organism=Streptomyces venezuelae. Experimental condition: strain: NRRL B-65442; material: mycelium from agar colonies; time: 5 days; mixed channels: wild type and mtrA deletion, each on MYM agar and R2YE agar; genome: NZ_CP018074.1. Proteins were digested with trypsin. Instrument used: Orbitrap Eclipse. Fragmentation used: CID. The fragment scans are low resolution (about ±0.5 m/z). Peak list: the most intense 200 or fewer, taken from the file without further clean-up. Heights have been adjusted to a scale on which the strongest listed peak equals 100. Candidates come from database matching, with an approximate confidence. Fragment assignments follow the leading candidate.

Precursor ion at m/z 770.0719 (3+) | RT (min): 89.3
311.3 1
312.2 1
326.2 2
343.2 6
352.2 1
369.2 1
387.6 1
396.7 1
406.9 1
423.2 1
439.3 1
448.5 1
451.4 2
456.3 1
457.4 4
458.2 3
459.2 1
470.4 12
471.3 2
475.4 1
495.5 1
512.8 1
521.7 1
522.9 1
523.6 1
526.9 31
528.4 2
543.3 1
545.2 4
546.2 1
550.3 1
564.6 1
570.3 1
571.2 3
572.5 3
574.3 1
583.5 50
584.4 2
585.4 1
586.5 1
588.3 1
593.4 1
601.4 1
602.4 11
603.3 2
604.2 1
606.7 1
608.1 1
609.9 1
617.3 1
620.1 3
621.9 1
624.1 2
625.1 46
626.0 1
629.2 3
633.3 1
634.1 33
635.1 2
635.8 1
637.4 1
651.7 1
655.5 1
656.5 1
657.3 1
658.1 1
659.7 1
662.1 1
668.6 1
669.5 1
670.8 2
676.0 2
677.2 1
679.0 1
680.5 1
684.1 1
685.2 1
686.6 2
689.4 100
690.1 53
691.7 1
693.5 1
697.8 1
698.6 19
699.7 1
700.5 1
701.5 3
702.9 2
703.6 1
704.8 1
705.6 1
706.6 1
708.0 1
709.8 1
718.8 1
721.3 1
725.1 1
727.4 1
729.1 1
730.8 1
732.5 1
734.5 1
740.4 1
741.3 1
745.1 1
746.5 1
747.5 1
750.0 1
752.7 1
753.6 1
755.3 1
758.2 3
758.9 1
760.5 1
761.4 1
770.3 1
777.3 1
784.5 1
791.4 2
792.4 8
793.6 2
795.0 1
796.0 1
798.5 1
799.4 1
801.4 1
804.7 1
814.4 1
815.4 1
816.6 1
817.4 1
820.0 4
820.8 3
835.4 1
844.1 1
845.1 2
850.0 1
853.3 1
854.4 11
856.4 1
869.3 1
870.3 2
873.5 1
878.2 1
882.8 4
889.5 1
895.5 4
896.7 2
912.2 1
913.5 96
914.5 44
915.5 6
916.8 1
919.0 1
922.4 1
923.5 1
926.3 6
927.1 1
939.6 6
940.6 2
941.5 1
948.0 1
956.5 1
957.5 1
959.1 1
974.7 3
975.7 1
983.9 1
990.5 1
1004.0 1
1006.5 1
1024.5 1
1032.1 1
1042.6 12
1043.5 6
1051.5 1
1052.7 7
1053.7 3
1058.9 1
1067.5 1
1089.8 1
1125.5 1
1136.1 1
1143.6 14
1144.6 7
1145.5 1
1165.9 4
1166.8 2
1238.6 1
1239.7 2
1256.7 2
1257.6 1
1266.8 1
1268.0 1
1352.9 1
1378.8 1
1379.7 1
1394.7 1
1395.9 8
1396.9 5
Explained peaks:
343.2  y3
457.4  y9^2+
470.4  b6^2+
526.9  b7^2+
545.2  y5
546.2  y5 isotope
572.5  y11^2+
583.5  b8^2+
602.4  y6
603.3  y6 isotope
625.1  b9-H2O^2+
634.1  b9^2+
689.4  b10-H2O^2+
698.6  b10^2+
701.5  y7
792.4  b5
793.6  b5 isotope
854.4  b13^2+
882.8  b14^2+
895.5  y9-H2O
896.7  y9-H2O isotope
913.5  y9
914.5  y9 isotope
939.6  b6
940.6  b6 isotope
974.7  b16-H2O^2+
1042.6  y10
1043.5  y10 isotope
1052.7  b7
1053.7  b7 isotope
1143.6  y11
1144.6  y11 isotope
1165.9  b8
1166.8  b8 isotope
1395.9  b10
1396.9  b10 isotope
Top candidate: [+304.2071]-TDLSAFLLTEPDVGSDPAR
Reliability: about even
Not ruled out: [+304.2071]-TDISAFLLTEPDVGSDPAR [about even]
Mass alone cannot separate the I and L versions.